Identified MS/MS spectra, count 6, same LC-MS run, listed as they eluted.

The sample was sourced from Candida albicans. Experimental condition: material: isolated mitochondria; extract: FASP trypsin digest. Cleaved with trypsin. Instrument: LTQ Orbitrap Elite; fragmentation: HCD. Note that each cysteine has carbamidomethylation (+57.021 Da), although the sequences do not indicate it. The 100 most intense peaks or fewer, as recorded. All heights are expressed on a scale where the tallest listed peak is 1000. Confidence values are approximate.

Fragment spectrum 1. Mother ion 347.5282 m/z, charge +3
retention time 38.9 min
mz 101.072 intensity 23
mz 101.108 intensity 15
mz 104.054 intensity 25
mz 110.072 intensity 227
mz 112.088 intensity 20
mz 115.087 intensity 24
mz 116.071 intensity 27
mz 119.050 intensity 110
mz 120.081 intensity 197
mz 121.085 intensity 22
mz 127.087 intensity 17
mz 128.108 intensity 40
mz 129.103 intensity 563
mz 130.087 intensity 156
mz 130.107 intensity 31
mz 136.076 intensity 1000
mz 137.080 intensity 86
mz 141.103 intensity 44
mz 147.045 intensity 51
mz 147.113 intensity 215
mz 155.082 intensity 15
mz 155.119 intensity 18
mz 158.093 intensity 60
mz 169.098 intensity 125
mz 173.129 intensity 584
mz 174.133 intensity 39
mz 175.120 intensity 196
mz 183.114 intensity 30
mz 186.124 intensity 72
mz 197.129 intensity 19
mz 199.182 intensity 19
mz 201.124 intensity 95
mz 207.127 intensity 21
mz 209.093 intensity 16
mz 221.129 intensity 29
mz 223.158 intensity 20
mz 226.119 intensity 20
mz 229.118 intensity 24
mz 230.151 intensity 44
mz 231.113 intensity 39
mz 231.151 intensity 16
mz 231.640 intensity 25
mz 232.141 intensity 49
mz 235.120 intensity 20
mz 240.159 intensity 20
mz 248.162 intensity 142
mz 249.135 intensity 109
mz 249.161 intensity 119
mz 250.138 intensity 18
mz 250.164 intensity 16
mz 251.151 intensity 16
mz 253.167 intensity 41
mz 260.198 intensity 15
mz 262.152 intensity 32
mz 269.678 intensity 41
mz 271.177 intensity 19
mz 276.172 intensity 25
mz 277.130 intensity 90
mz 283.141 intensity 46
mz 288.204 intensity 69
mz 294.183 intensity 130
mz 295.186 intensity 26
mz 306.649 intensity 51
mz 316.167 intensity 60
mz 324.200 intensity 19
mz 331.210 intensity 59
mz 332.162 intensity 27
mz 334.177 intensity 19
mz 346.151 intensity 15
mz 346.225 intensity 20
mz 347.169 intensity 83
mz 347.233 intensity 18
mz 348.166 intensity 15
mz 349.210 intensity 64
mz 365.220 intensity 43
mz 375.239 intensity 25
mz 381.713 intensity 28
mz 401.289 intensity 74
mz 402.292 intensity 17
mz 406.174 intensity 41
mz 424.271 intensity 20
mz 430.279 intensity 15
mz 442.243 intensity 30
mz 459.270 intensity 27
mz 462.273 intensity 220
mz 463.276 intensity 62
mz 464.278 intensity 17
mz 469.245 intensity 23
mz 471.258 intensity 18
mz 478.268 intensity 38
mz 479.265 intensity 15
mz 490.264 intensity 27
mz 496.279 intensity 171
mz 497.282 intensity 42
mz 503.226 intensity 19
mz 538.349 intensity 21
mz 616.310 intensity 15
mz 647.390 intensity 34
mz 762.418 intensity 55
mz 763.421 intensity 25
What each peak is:
- 136.076: immonium Y
- 129.103: y1-H2O
- 462.273: y4
- 147.113: y1
- 120.081: immonium F
- 130.087: y1-NH3
- 294.183: y2
- 249.161: a2
- 137.080: immonium Y iso1
- 463.276: y4 iso1
- 316.167: internal-PAF
- 762.418: y7
- 365.220: y3
- 647.390: y6
- 130.107: y1-H2O iso1
- 183.114: y3^2
- 381.713: y7^2
- 295.186: y2 iso1
- 763.421: y7 iso1
- 231.640: y4^2
- 276.172: y2-H2O
- 121.085: immonium F iso1
- 324.200: y6^2
- 464.278: y4 iso2
- 250.164: a2 iso1
- 101.108: immonium K
Best candidate: YLDGKPAFK as its M+2 isotope (secure, 99%)
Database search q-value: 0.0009
Source protein: M-AAA protease subunit (CAALFM_C200700WA, Q5AD10)
Measured neutral mass: 1039.563 Da (M+2 peak)

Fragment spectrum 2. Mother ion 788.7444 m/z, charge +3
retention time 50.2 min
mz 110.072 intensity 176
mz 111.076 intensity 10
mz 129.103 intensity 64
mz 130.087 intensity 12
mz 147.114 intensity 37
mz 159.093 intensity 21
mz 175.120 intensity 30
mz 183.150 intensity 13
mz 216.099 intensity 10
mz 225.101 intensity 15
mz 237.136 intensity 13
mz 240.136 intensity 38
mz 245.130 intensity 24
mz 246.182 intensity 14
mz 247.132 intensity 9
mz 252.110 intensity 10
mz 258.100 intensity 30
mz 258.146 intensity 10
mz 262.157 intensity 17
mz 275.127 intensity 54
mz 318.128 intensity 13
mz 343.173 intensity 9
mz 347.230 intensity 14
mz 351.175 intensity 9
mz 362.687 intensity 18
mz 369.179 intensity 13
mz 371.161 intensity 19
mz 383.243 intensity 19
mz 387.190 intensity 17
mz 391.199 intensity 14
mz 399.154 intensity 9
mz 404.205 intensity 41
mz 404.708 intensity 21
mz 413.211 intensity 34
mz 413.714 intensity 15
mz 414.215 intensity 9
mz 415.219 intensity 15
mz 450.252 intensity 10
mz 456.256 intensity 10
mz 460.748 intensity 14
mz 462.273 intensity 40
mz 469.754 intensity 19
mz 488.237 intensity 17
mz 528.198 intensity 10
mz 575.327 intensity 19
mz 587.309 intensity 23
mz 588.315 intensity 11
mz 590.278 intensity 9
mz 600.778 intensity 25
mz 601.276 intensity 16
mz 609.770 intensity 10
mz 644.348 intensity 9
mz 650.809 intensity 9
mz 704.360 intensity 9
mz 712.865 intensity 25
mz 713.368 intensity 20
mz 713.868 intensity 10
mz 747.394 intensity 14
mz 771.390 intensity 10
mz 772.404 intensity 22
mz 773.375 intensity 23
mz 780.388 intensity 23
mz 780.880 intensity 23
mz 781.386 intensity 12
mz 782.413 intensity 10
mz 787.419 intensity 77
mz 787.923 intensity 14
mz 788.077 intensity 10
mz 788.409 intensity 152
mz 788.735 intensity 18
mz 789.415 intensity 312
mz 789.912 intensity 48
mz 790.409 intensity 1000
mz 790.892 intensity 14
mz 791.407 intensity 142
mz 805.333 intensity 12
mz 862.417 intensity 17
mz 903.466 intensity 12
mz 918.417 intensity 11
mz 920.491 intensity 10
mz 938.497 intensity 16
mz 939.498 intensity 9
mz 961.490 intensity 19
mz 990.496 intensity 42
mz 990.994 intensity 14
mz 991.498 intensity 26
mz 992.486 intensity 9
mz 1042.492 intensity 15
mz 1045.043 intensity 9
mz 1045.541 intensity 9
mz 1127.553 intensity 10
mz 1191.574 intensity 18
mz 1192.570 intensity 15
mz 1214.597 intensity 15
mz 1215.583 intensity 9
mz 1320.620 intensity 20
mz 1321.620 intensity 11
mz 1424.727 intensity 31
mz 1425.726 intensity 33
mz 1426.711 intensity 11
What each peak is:
- 110.072: immonium H
- 788.409: prec^3 iso1
- 129.103: y1-H2O
- 275.127: b2
- 990.496: y8
- 404.205: b7-H2O^2
- 147.114: y1
- 413.211: b7^2
- 1425.726: y12 iso1
- 1424.727: y12
- 991.498: y8 iso1
- 712.865: y12^2
- 587.309: b5
- 404.708: b7-H2O^2 iso1
- 713.368: y12^2 iso1
- 383.243: y3
- 469.754: b8^2
- 371.161: b3-H2O
- 362.687: b6^2
- 488.237: b4
- 938.497: b8
- 1214.597: y10
- 413.714: b7^2 iso1
- 246.182: y2
- 460.748: b8-H2O^2
- 903.466: y7
- 130.087: y1-NH3
- 588.315: b5 iso1
- 920.491: b8-H2O
- 1127.553: y9
- 450.252: internal-HNVV
- 111.076: immonium H iso1
- 713.868: y12^2 iso2
- 788.077: prec^3
- 704.360: y12-NH3^2
- 247.132: a2
- 414.215: b7^2 iso2
- 939.498: b8 iso1
Best candidate: HHNVVHTLPISHSYLEDHVK as its M+2 isotope (secure, 99%)
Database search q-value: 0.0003
Source protein: Aminotransferase class V domain-containing protein (CAALFM_C102970WA, A0A1D8PCX5)
Measured neutral mass: 2363.211 Da (M+2 peak)

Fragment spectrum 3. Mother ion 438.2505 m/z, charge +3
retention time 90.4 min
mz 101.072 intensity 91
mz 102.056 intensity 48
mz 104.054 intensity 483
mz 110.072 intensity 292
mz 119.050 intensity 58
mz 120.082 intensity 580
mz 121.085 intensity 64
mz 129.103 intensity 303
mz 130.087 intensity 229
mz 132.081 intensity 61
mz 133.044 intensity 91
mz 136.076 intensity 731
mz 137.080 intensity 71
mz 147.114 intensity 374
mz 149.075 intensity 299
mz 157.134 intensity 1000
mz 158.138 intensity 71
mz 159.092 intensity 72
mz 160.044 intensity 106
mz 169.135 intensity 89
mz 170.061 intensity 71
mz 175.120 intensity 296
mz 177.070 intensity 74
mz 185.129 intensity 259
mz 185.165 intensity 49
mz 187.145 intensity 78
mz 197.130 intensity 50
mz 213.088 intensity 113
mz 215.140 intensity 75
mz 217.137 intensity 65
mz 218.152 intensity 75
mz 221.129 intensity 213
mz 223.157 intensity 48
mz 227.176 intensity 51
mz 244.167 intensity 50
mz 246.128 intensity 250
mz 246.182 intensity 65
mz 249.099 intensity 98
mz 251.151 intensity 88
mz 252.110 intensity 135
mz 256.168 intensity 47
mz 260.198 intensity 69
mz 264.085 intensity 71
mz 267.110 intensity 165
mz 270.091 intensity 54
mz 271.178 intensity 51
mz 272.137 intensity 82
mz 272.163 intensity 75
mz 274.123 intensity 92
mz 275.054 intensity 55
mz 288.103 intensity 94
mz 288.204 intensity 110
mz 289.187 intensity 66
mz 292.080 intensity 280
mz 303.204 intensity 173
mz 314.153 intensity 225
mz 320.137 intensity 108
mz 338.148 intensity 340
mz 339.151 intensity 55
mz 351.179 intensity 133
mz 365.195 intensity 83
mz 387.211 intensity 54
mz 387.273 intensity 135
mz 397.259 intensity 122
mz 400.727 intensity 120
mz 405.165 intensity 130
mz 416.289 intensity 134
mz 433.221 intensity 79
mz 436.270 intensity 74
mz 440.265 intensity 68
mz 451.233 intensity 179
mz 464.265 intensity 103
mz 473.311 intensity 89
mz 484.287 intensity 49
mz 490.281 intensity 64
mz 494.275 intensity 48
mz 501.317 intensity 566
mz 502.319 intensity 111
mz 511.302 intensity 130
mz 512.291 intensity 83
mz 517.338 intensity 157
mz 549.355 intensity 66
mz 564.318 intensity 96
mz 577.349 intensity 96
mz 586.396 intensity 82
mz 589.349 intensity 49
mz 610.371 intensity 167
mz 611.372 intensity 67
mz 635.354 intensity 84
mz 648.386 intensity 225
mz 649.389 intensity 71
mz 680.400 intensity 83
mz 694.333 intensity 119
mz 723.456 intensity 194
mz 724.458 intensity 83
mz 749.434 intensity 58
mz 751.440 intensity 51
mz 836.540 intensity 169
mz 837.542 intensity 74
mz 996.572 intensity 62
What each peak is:
- 157.134: a2
- 104.054: immonium M
- 147.114: y1
- 129.103: y1-H2O
- 110.072: immonium H
- 185.129: b2
- 130.087: y1-NH3
- 723.456: y6
- 836.540: y7
- 610.371: y5
- 351.179: internal-VNH
- 405.165: internal-IMC
- 511.302: y4
- 397.259: y3
- 464.265: internal-LVNH
- 133.044: immonium C(cam)
- 724.458: y6 iso1
- 365.195: internal-NHI
- 837.542: y7 iso1
- 158.138: a2 iso1
- 260.198: y2
- 611.372: y5 iso1
- 490.281: y8-NH3^2
- 996.572: y8
- 387.211: internal-CLL
- 494.275: y4-NH3
Best candidate: AIMCLLVNHIK as its M+1 isotope (secure, 99%)
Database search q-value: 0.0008
Source protein: dynamin GTPase (DNM1, A0A1D8PKC9)
Measured neutral mass: 1311.730 Da (M+1 peak)

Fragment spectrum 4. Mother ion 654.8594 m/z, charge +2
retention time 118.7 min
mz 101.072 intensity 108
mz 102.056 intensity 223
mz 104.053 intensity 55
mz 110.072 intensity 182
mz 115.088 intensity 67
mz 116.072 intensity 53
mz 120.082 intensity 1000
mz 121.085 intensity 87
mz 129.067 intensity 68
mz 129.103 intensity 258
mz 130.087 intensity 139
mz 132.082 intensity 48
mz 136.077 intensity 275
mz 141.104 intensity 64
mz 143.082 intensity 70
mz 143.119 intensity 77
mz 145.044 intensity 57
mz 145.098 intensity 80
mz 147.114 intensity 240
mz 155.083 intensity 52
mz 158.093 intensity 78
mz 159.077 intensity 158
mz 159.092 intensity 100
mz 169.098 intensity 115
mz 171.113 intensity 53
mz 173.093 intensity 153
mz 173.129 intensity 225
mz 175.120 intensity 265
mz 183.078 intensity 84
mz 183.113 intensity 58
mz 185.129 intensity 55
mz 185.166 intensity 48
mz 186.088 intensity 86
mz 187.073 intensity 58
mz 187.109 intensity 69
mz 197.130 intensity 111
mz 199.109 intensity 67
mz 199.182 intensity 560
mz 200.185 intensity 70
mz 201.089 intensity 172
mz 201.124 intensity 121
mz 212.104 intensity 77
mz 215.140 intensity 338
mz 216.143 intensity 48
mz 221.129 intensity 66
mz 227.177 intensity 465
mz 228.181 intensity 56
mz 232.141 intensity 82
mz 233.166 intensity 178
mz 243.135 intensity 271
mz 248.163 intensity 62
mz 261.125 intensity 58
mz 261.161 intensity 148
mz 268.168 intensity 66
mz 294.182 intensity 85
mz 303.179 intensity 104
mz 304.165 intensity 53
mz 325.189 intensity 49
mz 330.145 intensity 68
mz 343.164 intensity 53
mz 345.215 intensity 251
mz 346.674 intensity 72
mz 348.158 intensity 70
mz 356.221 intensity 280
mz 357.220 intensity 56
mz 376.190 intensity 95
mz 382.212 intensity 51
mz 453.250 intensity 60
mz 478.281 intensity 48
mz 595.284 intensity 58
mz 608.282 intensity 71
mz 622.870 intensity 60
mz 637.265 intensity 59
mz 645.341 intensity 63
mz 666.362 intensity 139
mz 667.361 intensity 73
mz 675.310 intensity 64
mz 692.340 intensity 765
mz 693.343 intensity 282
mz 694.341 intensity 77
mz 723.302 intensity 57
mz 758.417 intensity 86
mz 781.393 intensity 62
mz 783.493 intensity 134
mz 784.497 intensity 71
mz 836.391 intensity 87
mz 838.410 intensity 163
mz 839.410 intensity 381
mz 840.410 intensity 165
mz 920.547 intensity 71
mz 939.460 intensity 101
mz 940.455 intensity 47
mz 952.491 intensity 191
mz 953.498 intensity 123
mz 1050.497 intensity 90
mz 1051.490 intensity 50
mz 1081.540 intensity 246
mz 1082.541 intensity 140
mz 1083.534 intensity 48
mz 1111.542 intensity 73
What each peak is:
- 120.082: immonium F
- 692.340: y6
- 199.182: a2
- 227.177: b2
- 839.410: y7
- 693.343: y6 iso1
- 356.221: b3
- 136.077: immonium Y
- 175.120: y1
- 1081.540: y9
- 102.056: immonium E
- 952.491: y8
- 840.410: y7 iso1
- 1082.541: y9 iso1
- 953.498: y8 iso1
- 303.179: y3
- 121.085: immonium F iso1
- 232.141: y2
- 158.093: y1-NH3
- 694.341: y6 iso2
- 346.674: y6^2
- 200.185: a2 iso1
- 675.310: y6-NH3
- 595.284: y5
- 228.181: b2 iso1
Best candidate: LLELFPYEAGR as its M+1 isotope (secure, 99%)
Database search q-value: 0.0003
Source protein: Phosphatidylinositol-3-phosphate-binding protein (BEM1, A0A1D8PLB6)
Measured neutral mass: 1307.704 Da (M+1 peak)

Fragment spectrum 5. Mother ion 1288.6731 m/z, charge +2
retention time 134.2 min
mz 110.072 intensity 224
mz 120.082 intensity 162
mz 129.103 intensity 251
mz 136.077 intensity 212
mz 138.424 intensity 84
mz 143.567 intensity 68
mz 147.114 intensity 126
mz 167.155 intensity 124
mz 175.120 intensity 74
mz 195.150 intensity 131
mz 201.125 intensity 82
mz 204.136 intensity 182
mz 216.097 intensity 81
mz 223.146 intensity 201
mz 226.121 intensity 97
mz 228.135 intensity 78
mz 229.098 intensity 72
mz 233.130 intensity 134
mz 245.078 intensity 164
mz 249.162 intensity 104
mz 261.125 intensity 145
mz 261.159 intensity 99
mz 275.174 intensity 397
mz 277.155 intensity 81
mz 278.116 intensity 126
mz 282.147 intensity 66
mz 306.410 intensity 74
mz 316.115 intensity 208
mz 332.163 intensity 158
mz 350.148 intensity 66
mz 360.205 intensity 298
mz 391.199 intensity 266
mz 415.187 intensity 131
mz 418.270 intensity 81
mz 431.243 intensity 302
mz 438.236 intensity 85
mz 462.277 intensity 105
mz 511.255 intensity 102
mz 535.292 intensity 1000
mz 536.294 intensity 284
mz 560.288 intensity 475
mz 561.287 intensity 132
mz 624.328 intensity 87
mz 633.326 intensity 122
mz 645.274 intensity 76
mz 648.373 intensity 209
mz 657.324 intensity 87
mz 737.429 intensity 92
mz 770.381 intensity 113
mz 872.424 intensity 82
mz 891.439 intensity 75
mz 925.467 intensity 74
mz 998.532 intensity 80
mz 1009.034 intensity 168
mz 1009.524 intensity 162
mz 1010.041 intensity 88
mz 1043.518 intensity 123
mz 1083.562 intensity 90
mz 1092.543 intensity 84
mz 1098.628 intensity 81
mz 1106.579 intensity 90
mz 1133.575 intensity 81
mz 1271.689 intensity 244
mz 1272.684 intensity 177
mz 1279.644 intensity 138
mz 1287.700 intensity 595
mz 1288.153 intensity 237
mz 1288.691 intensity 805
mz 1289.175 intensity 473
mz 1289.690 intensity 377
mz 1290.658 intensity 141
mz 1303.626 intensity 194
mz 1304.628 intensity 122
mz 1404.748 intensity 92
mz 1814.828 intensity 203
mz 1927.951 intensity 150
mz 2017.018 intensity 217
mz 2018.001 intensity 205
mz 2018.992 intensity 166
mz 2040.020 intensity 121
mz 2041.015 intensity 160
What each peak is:
- 535.292: y5
- 275.174: y3
- 536.294: y5 iso1
- 391.199: b3
- 129.103: y1-H2O
- 1271.689: y13
- 110.072: immonium H
- 136.077: immonium Y
- 648.373: y6
- 1303.626: b11
- 204.136: y2
- 1272.684: y13 iso1
- 120.082: immonium F
- 2041.015: b19 iso1
- 332.163: internal-PYA
- 147.114: y1
- 1304.628: b11 iso1
- 2040.020: b19
- 249.162: a2
- 511.255: internal-PGGGEI
- 1083.562: y21-H2O^2
- 438.236: y4
- 277.155: b2
Best candidate: IYNVTGFLEEHPGGGEIILPYAGK as its M+2 isotope (probable, 90%)
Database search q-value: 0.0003
Source protein: Ceramide very long chain fatty acid hydroxylase (SCS7, Q5A668)
Measured neutral mass: 2575.332 Da (M+2 peak)

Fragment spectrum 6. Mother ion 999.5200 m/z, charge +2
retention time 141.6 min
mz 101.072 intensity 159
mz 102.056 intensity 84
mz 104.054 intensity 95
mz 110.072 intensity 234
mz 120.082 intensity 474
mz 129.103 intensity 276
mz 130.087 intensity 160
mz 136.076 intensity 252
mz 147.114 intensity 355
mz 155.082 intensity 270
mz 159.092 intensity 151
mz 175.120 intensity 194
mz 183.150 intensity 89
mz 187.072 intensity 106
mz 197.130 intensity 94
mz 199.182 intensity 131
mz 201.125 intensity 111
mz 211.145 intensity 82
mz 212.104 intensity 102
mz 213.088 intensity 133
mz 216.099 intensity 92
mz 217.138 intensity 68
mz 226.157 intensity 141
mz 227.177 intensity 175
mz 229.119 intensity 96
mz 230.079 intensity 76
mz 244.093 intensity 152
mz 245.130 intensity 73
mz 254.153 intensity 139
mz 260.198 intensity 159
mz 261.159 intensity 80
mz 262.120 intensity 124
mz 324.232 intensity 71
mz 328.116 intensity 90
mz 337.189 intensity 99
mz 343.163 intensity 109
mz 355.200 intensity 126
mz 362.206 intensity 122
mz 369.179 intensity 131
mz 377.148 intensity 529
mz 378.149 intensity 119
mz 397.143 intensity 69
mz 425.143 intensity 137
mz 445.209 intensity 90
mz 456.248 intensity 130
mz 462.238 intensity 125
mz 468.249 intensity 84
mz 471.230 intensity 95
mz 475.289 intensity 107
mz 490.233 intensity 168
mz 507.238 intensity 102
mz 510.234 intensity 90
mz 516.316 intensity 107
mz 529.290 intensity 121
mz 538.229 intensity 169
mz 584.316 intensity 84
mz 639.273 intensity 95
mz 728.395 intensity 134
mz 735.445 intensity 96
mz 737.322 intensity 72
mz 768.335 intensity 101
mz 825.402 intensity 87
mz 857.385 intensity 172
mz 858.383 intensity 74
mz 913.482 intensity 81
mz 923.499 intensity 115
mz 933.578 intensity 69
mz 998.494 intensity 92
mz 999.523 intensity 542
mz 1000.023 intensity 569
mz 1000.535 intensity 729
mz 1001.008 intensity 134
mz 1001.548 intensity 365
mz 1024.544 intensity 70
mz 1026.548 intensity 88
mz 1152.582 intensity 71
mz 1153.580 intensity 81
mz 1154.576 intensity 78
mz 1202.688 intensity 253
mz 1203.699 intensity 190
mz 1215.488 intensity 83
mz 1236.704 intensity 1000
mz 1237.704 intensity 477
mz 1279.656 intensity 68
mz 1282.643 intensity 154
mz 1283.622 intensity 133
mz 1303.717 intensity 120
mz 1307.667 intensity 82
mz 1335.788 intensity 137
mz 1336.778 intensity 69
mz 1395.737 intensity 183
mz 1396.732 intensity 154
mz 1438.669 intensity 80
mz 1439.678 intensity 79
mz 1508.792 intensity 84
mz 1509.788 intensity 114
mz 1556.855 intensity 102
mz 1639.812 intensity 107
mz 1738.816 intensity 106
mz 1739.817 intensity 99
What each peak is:
- 1000.023: prec^2 iso1
- 999.523: prec^2
- 377.148: b3
- 120.082: immonium F
- 147.114: y1
- 129.103: y1-H2O
- 1395.737: y12
- 490.233: b4
- 130.087: y1-NH3
- 260.198: y2
- 101.072: immonium Q
- 1282.643: y11
- 1396.732: y12 iso1
- 456.248: internal-NDLL
- 462.238: a4
- 262.120: b2
- 378.149: b3 iso1
- 1509.788: y13 iso1
- 343.163: internal-NDL
- 1738.816: b15
- 1739.817: b15 iso1
- 104.054: immonium M
- 102.056: immonium E
- 1508.792: y13
- 1307.667: b11
- 1153.580: y10
- 1438.669: b12
- 1439.678: b12 iso1
- 1154.576: y10 iso1
- 1279.656: a11
Best candidate: FNDLLLEETPIMQTAIK with a sodium ion in place of a proton (+21.982 Da); the site is not settled (probable, 90%)
Source protein: Cytochrome b-c1 complex subunit 7, mitochondrial (QCR7, Q5ABS1)
Measured neutral mass: 1997.025 Da